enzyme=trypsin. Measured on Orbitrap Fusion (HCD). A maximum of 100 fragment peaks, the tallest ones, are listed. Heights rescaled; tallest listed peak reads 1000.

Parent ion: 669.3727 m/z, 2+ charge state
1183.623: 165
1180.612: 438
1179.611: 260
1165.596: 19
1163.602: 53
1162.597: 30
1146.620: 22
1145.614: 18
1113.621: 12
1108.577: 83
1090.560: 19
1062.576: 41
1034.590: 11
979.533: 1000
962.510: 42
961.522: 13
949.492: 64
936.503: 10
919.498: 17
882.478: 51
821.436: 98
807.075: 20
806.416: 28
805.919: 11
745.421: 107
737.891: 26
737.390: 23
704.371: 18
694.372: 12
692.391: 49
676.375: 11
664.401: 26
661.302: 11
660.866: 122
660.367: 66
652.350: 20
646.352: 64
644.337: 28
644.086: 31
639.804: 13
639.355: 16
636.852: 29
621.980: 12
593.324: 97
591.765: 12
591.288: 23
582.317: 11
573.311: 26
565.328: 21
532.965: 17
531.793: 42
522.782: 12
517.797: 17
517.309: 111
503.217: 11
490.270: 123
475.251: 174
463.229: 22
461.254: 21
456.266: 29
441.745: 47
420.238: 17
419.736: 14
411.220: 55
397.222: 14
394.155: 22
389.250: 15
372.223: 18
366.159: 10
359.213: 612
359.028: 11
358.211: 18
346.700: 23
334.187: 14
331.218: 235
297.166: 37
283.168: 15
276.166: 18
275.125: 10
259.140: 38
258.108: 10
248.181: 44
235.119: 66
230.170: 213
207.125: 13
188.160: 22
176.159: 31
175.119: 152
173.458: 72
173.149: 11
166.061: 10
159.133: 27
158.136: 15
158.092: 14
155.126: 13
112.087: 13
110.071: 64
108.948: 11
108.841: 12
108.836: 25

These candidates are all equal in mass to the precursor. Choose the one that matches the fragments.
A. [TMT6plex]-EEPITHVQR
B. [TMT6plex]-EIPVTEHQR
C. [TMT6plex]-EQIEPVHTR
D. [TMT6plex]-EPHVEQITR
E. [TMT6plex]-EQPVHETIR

The peptide is [TMT6plex]-EPHVEQITR (D).

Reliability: very high, 99%
Peak identities:
  110.07 immonium H
  112.09 immonium R-NH3
  158.09 y1-NH3
  175.12 y1
  207.13 int. PH-CO
  230.17 cleaved tag
  235.12 int. PH
  258.11 int. EQ
  259.14 y2-NH3
  276.17 y2
  331.22 a1
  334.19 int. PHV
  346.70 b4++
  359.21 b1
  372.22 y3-NH3
  389.25 y3
  411.22 b5++
  441.75 y7++
  456.27 b2
  463.23 int. PHVE
  475.25 b6++
  490.27 y8++
  517.31 y4
  522.78 b7-H2O++
  531.79 b7++
  565.33 a3
  573.31 b8-H2O++
  582.32 b8++
  591.29 int. PHVEQ
  593.32 b3
  646.35 y5
  660.37 precursor-H2O++
  660.87 precursor-NH3++
  664.40 a4
  692.39 b4
  704.37 int. PHVEQI
  745.42 y6
  821.44 b5
  882.48 y7
  949.49 b6
  961.52 y8-H2O
  962.51 y8-NH3
  979.53 y8
  1034.59 a7
  1062.58 b7
  1145.61 b8-H2O
  1146.62 b8-H2O isotope